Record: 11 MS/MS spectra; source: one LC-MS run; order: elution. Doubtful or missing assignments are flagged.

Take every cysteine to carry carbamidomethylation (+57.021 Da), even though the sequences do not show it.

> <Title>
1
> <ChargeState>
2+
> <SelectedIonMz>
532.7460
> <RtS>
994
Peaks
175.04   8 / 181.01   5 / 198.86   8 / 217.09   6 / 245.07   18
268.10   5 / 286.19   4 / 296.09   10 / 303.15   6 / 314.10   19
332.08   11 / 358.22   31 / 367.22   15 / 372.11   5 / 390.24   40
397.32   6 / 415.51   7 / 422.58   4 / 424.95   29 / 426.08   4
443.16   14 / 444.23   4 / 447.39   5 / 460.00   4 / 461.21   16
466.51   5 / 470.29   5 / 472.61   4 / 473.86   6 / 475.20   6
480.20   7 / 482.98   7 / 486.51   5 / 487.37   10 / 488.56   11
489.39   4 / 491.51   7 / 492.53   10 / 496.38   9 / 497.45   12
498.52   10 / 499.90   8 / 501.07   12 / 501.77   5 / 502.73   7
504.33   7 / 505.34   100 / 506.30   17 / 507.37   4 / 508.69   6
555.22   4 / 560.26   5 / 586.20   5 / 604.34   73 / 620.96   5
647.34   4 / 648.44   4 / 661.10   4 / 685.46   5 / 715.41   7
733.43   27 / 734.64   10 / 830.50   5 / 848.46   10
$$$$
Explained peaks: 175.04 y1 +R | 303.15 y2 +K | 390.24 y3 +S | 505.34 y4 +D | 604.34 y5 +V | 733.43 y6 +E | 367.22 y6^2+ | 848.46 y7 +D | 424.95 y7^2+ | 217.09 b2 +[+27.9949]-ST | 332.08 b3 +D | 461.21 b4 +E | 560.26 b5 +V | 286.19 y2-NH3 | 487.37 y4-H2O | 715.41 y6-H2O | 358.22 y6-H2O^2+ | 830.50 y7-H2O | 314.10 b3-H2O | 443.16 b4-H2O | 444.23 b4-H2O isotope | 506.30 y4 isotope
Putative peptide: [+27.9949]-STDEVDSKR
Certainty: 0.80
Could also be: S[+27.9949]TDEVDSKR, 0.05; something unlisted, 0.15
The site of the modification is ambiguous.
Species: Rattus norvegicus

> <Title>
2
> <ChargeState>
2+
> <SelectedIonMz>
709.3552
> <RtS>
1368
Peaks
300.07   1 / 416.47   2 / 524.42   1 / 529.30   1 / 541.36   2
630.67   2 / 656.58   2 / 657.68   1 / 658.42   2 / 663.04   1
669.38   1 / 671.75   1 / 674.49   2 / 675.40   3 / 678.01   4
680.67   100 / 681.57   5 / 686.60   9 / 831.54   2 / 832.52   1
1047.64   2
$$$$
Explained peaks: no ion series assigned
Putative peptide: [+27.9949]-EAAASNTNTLNRK
Certainty: 0.35
Could also be: something unlisted, 0.65

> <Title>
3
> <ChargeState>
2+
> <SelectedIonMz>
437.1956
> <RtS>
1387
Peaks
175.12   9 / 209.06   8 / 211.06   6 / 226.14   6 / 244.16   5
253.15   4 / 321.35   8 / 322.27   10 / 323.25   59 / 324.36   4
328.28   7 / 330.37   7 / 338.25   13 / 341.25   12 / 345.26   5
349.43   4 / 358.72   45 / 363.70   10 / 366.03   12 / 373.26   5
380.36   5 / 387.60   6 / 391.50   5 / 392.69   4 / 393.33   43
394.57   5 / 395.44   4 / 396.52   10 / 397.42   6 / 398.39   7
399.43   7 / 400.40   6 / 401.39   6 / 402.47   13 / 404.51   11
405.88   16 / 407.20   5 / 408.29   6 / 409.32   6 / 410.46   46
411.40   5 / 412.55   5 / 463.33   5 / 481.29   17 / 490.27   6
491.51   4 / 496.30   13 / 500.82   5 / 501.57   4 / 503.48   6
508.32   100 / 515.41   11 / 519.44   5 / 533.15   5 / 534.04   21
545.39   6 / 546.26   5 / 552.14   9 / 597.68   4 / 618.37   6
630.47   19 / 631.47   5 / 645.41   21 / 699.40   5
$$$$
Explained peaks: 175.12 y1 +R | 322.27 y2 +F | 393.33 y3 +A | 508.32 y4 +D | 645.41 y5 +H | 323.25 y5^2+ | 358.72 y6^2+ +A | 481.29 b4 | 552.14 b5 +A | 490.27 y4-H2O | 211.06 b2-H2O | 338.25 a3
Putative peptide: [+27.9949]-EAHDAFR
Certainty: 0.85
Could also be: something unlisted, 0.15
Mods: formylation on the N-terminus; Calculated monoisotopic mass: 872.3777 Da; Precursor mass error: -1.2 ppm; Matched intensity: 45%; Cleavages seen: 6 of 6; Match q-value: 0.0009

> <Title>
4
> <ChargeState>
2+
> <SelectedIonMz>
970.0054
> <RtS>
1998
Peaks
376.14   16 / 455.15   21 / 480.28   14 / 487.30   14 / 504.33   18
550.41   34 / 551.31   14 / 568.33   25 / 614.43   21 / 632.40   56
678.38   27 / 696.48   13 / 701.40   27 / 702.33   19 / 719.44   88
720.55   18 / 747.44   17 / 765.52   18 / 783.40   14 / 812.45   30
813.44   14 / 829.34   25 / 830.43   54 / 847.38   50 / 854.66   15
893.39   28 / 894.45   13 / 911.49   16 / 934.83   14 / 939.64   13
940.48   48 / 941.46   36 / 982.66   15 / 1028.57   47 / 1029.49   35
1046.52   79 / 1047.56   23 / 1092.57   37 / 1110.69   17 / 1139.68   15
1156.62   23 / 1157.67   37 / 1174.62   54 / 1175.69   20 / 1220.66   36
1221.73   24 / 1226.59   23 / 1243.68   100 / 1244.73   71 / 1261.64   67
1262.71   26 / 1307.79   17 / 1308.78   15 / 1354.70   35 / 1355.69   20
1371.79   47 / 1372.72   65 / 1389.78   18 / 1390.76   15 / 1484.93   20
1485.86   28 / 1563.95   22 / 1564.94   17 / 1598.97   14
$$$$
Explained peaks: 376.14 y3 +QTK | 504.33 y4 +Q | 632.40 y6 +GA | 701.40 y7 +S[-18.0106] | 829.34 y8 +Q | 1028.57 y10 +AQ | 1156.62 y11 +Q | 1243.68 y12 +S | 1371.79 y13 +Q | 1484.93 y14 +L | 934.83 y18^2+ | 568.33 b6 | 696.48 b7 +Q | 783.40 b8 +S | 911.49 b9 +Q | 982.66 b10 +A | 1110.69 b11 +Q | 1307.79 b13 +QS[-18.0106] | 1563.95 b16 +GAQ | 487.30 y4-NH3 | 614.43 y6-H2O | 812.45 y8-NH3 | 940.48 y9-NH3 | 1226.59 y12-NH3 | 1354.70 y13-NH3 | 854.66 y16-H2O^2+ | 550.41 b6-H2O | 678.38 b7-H2O | 765.52 b8-H2O | 1220.66 b12-H2O | 813.44 y8-NH3 isotope | 941.46 y9-NH3 isotope | 1029.49 y10 isotope | 1221.73 b12-H2O isotope | 1244.73 y12 isotope | 1308.78 b13 isotope | 1355.69 y13-NH3 isotope | 1564.94 b16 isotope
Putative peptide: AAAQLLQSQAQQS[-18.0106]GAQQTK
Certainty: 0.25
Could also be: AAAQLLQS[-18.0106]QAQQSGAQQTK, 0.20; something unlisted, 0.55
The site of the modification is ambiguous.

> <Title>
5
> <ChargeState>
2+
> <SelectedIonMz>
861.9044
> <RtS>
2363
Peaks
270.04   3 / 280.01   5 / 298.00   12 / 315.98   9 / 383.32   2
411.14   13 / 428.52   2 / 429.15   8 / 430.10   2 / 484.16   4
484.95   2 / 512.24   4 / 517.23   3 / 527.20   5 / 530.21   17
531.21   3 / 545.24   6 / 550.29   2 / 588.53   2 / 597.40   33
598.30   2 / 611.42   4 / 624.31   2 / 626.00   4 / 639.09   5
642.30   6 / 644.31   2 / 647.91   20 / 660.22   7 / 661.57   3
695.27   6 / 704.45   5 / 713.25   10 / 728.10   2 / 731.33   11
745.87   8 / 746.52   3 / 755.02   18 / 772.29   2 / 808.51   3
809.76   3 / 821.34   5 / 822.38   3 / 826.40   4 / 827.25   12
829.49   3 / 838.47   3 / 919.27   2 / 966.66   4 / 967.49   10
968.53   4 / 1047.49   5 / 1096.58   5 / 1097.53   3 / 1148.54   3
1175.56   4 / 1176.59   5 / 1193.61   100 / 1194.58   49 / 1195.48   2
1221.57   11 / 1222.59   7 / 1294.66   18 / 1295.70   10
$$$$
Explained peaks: 550.29 y4 | 838.47 y6 +CQ | 967.49 y7 +E | 1096.58 y8 +E | 1193.61 y9 +P | 597.40 y9^2+ | 1294.66 y10 +T | 647.91 y10^2+ | 704.45 y11^2+ +L | 755.02 y12^2+ +T | 315.98 b3 +[+27.9949]-ADT | 429.15 b4 +L | 530.21 b5 +T | 821.34 y6-NH3 | 1175.56 y9-H2O | 1176.59 y9-NH3 | 298.00 b3-H2O | 411.14 b4-H2O | 512.24 b5-H2O | 430.10 b4 isotope | 531.21 b5 isotope | 822.38 y6-NH3 isotope | 968.53 y7 isotope | 1097.53 y8 isotope | 1194.58 y9 isotope | 1295.70 y10 isotope
Putative peptide: [+27.9949]-ADTLTPEECQQFKK
Certainty: 0.75
Could also be: something unlisted, 0.25

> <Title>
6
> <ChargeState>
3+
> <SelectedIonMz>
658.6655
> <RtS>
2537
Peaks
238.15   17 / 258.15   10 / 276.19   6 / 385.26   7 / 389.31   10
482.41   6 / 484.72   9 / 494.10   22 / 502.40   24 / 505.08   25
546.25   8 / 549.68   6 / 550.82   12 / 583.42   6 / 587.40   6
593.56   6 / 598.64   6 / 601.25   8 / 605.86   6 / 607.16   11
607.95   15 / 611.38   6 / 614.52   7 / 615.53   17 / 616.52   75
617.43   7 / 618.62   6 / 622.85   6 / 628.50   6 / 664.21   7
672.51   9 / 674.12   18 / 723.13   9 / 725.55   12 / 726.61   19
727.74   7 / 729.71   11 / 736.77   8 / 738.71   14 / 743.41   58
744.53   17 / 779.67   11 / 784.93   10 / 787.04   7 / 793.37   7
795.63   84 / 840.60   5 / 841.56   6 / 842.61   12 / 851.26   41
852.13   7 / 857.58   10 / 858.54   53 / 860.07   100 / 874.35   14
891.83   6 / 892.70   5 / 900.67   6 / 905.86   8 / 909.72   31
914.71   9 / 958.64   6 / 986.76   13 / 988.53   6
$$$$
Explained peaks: 276.19 y2 +EK | 389.31 y3 +L | 502.40 y4 +L | 615.53 y5 +I | 858.54 y7 +DQ | 986.76 y8 +K | 494.10 y8^2+ | 550.82 y9^2+ +N | 674.12 y11^2+ +DM | 738.71 y12^2+ +E | 795.63 y13^2+ +N | 860.07 y14^2+ +E | 909.72 y15^2+ +V | 385.26 b3 +[+27.9949]-KVE | 628.50 b5 +NE | 874.35 b7 +DM | 988.53 b8 +N | 736.77 b12^2+ | 793.37 b13^2+ +L | 914.71 b15^2+ +LE | 258.15 y2-H2O | 840.60 y7-H2O | 238.15 b2-H2O | 611.38 b5-NH3 | 616.52 y10^2+ or b10^2+ | 725.55 y6-H2O or b6-H2O | 743.41 b6 or y6
Putative peptide: [+27.9949]-KVENEDMNKDQILLEK
Certainty: 0.85
Could also be: K[+27.9949]VENEDMNKDQILLEK, 0.05
The site of the modification is ambiguous.
Mods: formylation on the N-terminus; Calculated monoisotopic mass: 1972.9776 Da; Precursor mass error: -1.5 ppm; Matched intensity: 65%; Cleavages seen: 13 of 15; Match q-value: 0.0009

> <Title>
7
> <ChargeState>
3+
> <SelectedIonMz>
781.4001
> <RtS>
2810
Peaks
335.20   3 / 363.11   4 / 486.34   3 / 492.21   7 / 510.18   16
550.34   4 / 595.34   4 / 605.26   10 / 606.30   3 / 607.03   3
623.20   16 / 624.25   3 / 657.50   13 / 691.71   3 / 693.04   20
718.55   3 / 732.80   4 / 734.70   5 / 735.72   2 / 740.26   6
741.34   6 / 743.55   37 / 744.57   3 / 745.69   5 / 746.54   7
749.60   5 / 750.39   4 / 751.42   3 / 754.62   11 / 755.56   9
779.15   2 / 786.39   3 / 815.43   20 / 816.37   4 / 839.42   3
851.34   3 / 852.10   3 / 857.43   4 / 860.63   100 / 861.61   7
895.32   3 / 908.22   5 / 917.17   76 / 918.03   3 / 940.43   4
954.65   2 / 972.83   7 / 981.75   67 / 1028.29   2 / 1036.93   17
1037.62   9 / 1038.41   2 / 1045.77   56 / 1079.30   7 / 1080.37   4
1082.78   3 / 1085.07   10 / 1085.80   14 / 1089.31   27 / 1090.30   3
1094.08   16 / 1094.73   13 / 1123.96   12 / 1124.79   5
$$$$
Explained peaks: 815.43 y9 | 550.34 y11^2+ +QR | 607.03 y12^2+ +L | 657.50 y13^2+ +T | 693.04 y14^2+ +A | 743.55 y15^2+ +T | 779.15 y16^2+ +A | 860.63 y17^2+ +Y | 917.17 y18^2+ +L | 981.75 y19^2+ +E | 1045.77 y20^2+ +Q | 1089.31 y21^2+ +S | 510.18 b4 | 623.20 b5 +L | 786.39 b6 +Y | 857.43 b7 +A | 363.11 b3-H2O | 492.21 b4-H2O | 605.26 b5-H2O | 839.42 b7-H2O | 940.43 b8-H2O | 624.25 b5 isotope | 816.37 y9 isotope
Putative peptide: [+27.9949]-HSQELYATATLQRPGSLAAGSR
Certainty: 0.90
Mods: formylation on the N-terminus; Calculated monoisotopic mass: 2341.1775 Da; Precursor mass error: +0.4 ppm; Matched intensity: 68%; Cleavages seen: 12 of 21; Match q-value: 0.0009; Species: Rattus norvegicus

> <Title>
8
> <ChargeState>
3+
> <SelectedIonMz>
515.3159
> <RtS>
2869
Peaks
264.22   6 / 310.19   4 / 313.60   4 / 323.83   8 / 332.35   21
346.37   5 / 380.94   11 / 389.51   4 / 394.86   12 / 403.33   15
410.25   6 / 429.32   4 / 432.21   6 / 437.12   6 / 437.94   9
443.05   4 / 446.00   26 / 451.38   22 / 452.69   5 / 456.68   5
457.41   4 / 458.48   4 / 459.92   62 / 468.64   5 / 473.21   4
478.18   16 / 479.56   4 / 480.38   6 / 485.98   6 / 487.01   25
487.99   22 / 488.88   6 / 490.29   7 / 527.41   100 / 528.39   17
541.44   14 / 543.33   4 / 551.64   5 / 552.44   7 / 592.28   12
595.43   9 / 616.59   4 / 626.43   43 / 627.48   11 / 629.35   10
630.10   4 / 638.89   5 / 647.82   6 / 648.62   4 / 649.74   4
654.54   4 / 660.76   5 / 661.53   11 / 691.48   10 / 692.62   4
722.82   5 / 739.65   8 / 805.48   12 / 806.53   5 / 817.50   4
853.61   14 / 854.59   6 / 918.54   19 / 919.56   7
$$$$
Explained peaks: 527.41 y5 | 626.43 y6 +V | 739.65 y7 +I | 853.61 y8 +N | 592.28 b5 | 691.48 b6 +V | 805.48 b7 +N | 403.33 b7^2+ | 918.54 b8 +I | 459.92 b8^2+ | 528.39 y5 isotope | 627.48 y6 isotope | 692.62 b6 isotope | 806.53 b7 isotope | 854.59 y8 isotope | 919.56 b8 isotope
Putative peptide: [+27.9949]-AIHNKVNIVPVIAK
Certainty: 0.25
Could also be: AIHNK[+27.9949]VNIVPVIAK, 0.10; something unlisted, 0.65
The site of the modification is ambiguous.

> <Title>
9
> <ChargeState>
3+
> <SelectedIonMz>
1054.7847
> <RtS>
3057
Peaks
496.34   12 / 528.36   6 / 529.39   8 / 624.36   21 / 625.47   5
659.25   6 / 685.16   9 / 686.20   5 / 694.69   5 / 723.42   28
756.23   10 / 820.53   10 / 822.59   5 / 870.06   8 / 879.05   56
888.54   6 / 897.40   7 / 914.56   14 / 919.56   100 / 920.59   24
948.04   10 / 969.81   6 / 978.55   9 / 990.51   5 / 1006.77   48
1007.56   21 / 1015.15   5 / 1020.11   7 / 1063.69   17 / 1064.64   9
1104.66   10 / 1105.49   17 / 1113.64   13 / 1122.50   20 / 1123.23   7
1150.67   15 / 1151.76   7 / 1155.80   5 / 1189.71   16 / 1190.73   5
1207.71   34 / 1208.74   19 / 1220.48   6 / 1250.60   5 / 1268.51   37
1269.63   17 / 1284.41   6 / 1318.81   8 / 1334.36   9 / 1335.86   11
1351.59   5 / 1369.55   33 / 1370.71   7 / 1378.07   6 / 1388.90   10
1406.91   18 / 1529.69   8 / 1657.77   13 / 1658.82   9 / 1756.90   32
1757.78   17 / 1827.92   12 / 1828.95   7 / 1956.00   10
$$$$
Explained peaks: 496.34 y4 | 624.36 y5 +Q | 723.42 y6 +V | 822.59 y7 +V | 919.56 y8 +P | 1006.77 y9 +S | 1063.69 y10 +G | 1150.67 y11 +S | 1207.71 y12 +G | 1335.86 y13 +Q | 1406.91 y14 +A | 897.40 y17^2+ +CQV | 948.04 y18^2+ +T | 1105.49 b9 | 1268.51 b10 +Y | 1369.55 b11 +T | 1529.69 b12 +C | 1657.77 b13 +Q | 1756.90 b14 +V | 879.05 b14^2+ | 1827.92 b15 +A | 914.56 b15^2+ | 978.55 b16^2+ +Q | 1122.50 b20^2+ | 1334.36 b24^2+ | 1189.71 y12-H2O | 1318.81 y13-NH3 | 888.54 y17-H2O^2+ | 1250.60 b10-H2O | 1351.59 b11-H2O | 820.53 b13-H2O^2+ | 870.06 b14-H2O^2+ | 1113.64 b20-H2O^2+ | 625.47 y5 isotope | 920.59 y8 isotope | 1064.64 y10 isotope | 1208.74 y12 isotope | 1269.63 b10 isotope | 1370.71 b11 isotope | 1658.82 b13 isotope | 1757.78 b14 isotope | 1828.95 b15 isotope
Putative peptide: SDEYNS[+27.9949]HDEYTCQVAQGSGSPVVQSFSR
Certainty: 0.35
Could also be: S[+27.9949]DEYNSHDEYTCQVAQGSGSPVVQSFSR, 0.20; [+27.9949]-SDEYNSHDEYTCQVAQGSGSPVVQSFSR, 0.05; something unlisted, 0.40
The site of the modification is ambiguous.

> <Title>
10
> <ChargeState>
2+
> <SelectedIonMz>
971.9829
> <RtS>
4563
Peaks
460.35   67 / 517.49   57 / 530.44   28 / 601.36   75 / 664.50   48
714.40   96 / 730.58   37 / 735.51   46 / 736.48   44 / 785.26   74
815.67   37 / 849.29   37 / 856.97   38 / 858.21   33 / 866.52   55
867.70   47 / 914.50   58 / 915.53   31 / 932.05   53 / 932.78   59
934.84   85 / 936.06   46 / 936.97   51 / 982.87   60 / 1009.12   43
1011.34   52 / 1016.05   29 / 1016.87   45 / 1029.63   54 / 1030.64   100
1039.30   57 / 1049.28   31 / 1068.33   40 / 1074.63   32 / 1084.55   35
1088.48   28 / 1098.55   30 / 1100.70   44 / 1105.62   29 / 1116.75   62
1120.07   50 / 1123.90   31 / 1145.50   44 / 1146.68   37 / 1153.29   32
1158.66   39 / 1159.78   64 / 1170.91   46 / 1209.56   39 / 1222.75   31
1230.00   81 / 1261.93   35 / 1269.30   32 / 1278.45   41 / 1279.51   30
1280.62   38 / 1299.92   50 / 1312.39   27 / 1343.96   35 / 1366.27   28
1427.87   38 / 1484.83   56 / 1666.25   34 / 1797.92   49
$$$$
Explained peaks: 460.35 y4 | 517.49 y5 +G | 664.50 y6 +F | 735.51 y7 +A | 866.52 y8 +M | 1029.63 y9 +Y | 1158.66 y10 +E | 530.44 b4 | 601.36 b5 +A | 714.40 b6 +L | 914.50 b8 +AE | 915.53 b8 isotope
Putative peptide: [+27.9949]-TVDWALAEYMAFGSLLK
Certainty: 0.85
Could also be: something unlisted, 0.15
Mods: formylation on the N-terminus; Calculated monoisotopic mass: 1941.9546 Da; Precursor mass error: -1.7 ppm; Matched intensity: 22%; Cleavages seen: 10 of 16; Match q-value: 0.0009

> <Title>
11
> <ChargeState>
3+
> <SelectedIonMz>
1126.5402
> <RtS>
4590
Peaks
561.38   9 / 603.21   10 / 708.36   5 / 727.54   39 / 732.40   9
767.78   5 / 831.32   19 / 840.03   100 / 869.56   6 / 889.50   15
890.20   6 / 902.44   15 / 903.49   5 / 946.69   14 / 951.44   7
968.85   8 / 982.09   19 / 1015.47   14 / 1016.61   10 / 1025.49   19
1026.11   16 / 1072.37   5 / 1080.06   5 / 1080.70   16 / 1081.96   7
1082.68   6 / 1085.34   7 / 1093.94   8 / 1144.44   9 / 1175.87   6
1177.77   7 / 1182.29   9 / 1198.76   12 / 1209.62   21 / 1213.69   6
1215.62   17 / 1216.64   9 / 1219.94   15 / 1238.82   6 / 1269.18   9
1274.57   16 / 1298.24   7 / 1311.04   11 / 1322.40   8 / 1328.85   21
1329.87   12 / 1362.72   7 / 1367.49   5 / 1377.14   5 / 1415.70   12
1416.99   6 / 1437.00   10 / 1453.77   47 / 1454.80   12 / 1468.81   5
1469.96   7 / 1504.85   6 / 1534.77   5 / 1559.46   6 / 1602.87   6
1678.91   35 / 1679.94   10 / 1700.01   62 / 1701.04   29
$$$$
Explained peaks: 561.38 y5 | 708.36 y6 +F | 951.44 y8 +NE | 1080.70 y9 +E | 1209.62 y10 +E | 1453.77 y12 +PF | 727.54 y12^2+ | 1678.91 y14 +PQ | 840.03 y14^2+ | 889.50 y15^2+ +V | 946.69 y16^2+ +N | 982.09 y17^2+ +A | 1025.49 y18^2+ +S | 1081.96 y19^2+ +L | 1182.29 y21^2+ +EA | 1238.82 y22^2+ +I | 1274.57 y23^2+ +A | 603.21 b5 | 732.40 b6 +E | 831.32 b7 +V | 902.44 b8 +A | 1015.47 b9 +I | 1144.44 b10 +E | 1215.62 b11 +A | 1328.85 b12 +L | 1415.70 b13 +S | 1700.01 b16 +ANV | 1085.34 b20^2+ | 1198.76 b11-NH3 | 1468.81 b14-H2O | 903.49 b8 isotope | 1016.61 b9 isotope | 1216.64 b11 isotope | 1329.87 b12 isotope | 1454.80 y12 isotope | 1679.94 y14 isotope | 1701.04 b16 isotope
Putative peptide: [+27.9949]-FAEQVEVAIEALSANVPQPFEENEFIDASR
Certainty: 0.85
Could also be: something unlisted, 0.15
Mods: formylation on the N-terminus; Calculated monoisotopic mass: 3376.6099 Da; Precursor mass error: -3.3 ppm; Matched intensity: 78%; Cleavages seen: 18 of 29; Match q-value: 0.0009; Species: Rattus norvegicus

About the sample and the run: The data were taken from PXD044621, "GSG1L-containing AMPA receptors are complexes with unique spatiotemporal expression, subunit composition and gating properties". Taxon: Rattus norvegicus. The study characterises AMPA receptor complexes containing the auxiliary subunit GSG1L in rat brain. GSG1L-containing complexes were affinity purified from solubilized brain membranes of wild-type rats with three anti-GSG1L antibodies, with GSG1L knockout brain as negative control, and co-purified proteins were quantified by LC-MS/MS. Sample conditions: material: brain membranes; extract: affinity purified protein complexes, in-gel tryptic digest. Digestion enzyme: trypsin. The experiment used LTQ Orbitrap Elite as its mass spectrometer. Fragments were measured at unit resolution, so match them within 0.5 m/z.